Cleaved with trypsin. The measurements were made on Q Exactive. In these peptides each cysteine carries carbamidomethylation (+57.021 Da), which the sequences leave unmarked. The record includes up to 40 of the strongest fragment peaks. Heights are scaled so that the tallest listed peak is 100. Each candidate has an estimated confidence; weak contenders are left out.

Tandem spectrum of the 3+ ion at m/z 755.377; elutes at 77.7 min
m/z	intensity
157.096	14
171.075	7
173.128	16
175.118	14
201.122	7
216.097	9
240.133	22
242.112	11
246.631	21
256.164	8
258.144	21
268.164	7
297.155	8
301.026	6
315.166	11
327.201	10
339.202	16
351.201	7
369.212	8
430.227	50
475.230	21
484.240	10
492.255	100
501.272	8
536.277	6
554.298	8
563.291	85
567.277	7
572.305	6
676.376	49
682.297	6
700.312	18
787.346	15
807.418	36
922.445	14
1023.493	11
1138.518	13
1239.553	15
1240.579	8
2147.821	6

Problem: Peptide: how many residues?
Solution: Residue count: 22.

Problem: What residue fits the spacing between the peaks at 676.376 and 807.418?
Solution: The interval measures 131.042 and matches methionine (M), residue mass 131.040.

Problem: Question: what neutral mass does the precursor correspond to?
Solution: Multiplying (m/z − 1.00728) by 3 gives a neutral mass of 2263.109 Da.

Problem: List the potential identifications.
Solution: GVTVNTVSPGLTDTDMLAPGYR (0.99)

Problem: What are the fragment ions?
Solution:
| m/z | ion |
|---|---|
| 157.096 | b2 |
| 173.128 | VT-CO internal |
| 175.118 | y1 |
| 201.122 | VT internal |
| 216.097 | NT internal |
| 240.133 | b3-H2O |
| 242.112 | SPG internal |
| 246.631 | y4²⁺ |
| 258.144 | b3 |
| 268.164 | PGL internal |
| 297.155 | TVN-H2O internal |
| 315.166 | TVN internal |
| 339.202 | b4-H2O |
| 369.212 | PGLT internal |
| 475.230 | y4-NH3 |
| 484.240 | PGLTD internal |
| 492.255 | y4 |
| 554.298 | b6-H2O |
| 563.291 | y5 |
| 572.305 | b6 |
| 676.376 | y6 |
| 807.418 | y7 |
| 922.445 | y8 |
| 1023.493 | y9 |
| 1138.518 | y10 |
| 1239.553 | y11 |

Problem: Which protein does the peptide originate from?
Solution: Putative oxidoreductase (NITMOv2_0018, A0A0K2G7A5), residues 176 to 197.

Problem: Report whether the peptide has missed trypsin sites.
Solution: None were missed.

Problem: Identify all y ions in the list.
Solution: y1, y4, y5, y6, y7, y8, y9, y10 and y11.